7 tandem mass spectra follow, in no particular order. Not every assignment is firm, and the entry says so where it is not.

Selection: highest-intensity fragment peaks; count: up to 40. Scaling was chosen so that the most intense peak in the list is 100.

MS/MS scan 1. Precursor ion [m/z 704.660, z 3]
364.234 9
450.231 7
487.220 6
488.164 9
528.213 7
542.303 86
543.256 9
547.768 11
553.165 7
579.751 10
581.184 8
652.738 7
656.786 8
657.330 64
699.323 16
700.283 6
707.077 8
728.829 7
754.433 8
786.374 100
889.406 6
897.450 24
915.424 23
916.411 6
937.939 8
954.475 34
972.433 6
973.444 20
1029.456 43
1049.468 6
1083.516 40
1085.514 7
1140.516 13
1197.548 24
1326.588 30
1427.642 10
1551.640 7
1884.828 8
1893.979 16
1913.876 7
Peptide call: ILHVN(deam)GFN(deam)GEGGEEDPQAAR (85%); or anything else (15%)
Chemical formula: C89H134N26O34
Bonds covered: 9 of 19
Ions assigned:
786.374 y7
542.303 y5
657.330 y6
1029.456 y10
1083.516 b10
954.475 b9
1326.588 b13
1197.548 b12
897.450 b8
915.424 y8
1140.516 b11
579.751 y11(2+)
364.234 b3
972.433 y9

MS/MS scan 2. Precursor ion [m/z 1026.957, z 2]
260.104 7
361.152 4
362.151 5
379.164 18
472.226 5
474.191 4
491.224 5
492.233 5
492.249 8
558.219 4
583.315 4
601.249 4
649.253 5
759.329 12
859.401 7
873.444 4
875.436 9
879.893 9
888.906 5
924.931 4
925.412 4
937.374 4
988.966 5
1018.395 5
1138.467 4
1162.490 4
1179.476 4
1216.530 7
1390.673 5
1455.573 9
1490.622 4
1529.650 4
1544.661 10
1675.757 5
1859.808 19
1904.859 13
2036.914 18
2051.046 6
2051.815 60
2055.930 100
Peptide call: GSQFAYGDHQSPNTAITQM (90%)
Chemical formula: C87H129N25O31S
Bonds covered: 5 of 18
Cleavage: one end was not made by the enzyme
Ions assigned:
379.164 y3
875.436 y8
879.893 b17-NH3(2+)
492.249 y4
260.104 y2-H2O
491.224 b5
361.152 y3-H2O
1490.622 b14

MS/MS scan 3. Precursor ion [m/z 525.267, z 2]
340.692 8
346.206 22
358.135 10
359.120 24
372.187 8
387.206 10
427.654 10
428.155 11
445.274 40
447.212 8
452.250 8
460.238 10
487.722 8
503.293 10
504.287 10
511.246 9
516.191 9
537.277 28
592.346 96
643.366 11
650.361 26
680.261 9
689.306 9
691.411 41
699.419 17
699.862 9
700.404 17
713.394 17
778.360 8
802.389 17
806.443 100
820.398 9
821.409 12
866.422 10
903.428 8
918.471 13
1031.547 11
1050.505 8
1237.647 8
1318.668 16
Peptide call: DQN(deam)VFVAQK (98%)
Chemical formula: C46H72N12O16
Bonds covered: 6 of 8
Ions assigned:
806.443 y7
592.346 y5
691.411 y6
445.274 y4
359.120 b3
346.206 y3
903.428 b8

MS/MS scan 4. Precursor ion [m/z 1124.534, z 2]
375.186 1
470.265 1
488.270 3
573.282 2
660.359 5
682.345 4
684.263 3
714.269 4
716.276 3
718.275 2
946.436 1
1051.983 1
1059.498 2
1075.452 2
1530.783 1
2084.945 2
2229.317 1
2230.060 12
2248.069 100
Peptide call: EVKDTEEEDFHVDQVTTVK (60%); or anything else (40%)
Ions assigned:
2248.069 p
2084.945 b18-NH3
1075.452 b9
573.282 b5
946.436 y16(2+)

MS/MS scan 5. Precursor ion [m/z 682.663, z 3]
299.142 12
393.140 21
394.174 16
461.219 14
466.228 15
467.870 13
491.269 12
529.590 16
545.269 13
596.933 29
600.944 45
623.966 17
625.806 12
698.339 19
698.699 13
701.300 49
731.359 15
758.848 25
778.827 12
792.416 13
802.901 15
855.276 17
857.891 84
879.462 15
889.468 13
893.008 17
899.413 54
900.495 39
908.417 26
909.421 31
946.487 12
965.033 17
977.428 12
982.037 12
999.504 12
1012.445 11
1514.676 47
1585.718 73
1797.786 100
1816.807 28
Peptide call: HHSDLYSHYFGGLAETVL (65%); or anything else (35%)
Ions assigned:
1797.786 b16-H2O
857.891 b15(2+)
1585.718 b14
899.413 b16-H2O(2+)
701.300 b12(2+)
1514.676 b13
908.417 b16(2+)
977.428 b8

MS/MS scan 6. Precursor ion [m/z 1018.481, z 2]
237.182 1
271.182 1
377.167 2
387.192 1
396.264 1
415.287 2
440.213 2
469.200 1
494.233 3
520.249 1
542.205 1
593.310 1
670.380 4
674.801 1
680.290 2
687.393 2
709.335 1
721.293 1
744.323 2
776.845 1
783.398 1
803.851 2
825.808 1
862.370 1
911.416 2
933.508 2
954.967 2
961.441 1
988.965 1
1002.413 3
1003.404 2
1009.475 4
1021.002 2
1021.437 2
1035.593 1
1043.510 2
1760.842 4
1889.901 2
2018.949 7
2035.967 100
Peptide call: ITVVAGEHNIEETEHTEQ (80%); or anything else (20%)
Ions assigned:
2035.967 p
1009.475 p-H2O(2+)
1760.842 b16
670.380 b7
1002.413 y8
744.323 y6
1889.901 b17
911.416 y16(2+)
377.167 y3
674.801 y11-H2O(2+)

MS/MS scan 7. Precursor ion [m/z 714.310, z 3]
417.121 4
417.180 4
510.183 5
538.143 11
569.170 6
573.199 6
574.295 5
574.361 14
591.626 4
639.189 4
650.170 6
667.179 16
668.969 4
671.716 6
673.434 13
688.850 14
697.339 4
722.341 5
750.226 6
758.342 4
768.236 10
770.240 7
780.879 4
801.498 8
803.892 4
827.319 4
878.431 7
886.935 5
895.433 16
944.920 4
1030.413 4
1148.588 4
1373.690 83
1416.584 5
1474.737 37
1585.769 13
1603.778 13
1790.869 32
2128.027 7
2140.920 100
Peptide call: C(cys)EWETPEGC(cam)EQVLTGKR (85%); or anything else (15%)
Chemical formula: C87H137N25O32S3
Bonds covered: 8 of 16
Ions assigned:
2140.920 p
1373.690 y12
1474.737 y13
667.179 b4
895.433 y15(2+)
574.361 y5
1603.778 y14
1585.769 y14-H2O
673.434 y6
538.143 b3
768.236 b5
801.498 y7
573.199 int. PEGC(cam)E
750.226 b5-H2O
574.295 y10(2+)
639.189 a4
417.180 int. WET

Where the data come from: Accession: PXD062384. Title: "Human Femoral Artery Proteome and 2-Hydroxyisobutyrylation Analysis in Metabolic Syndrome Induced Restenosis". Sampled organism(s): Homo sapiens. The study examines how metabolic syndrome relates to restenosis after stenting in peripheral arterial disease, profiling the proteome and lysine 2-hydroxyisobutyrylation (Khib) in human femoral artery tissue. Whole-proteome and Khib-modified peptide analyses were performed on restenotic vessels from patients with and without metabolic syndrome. Enzyme used for proteolysis: trypsin. Spectra from timsTOF Pro. These are deconvoluted peaks, so an ion of higher charge, the precursor included, can appear at its 1+ m/z.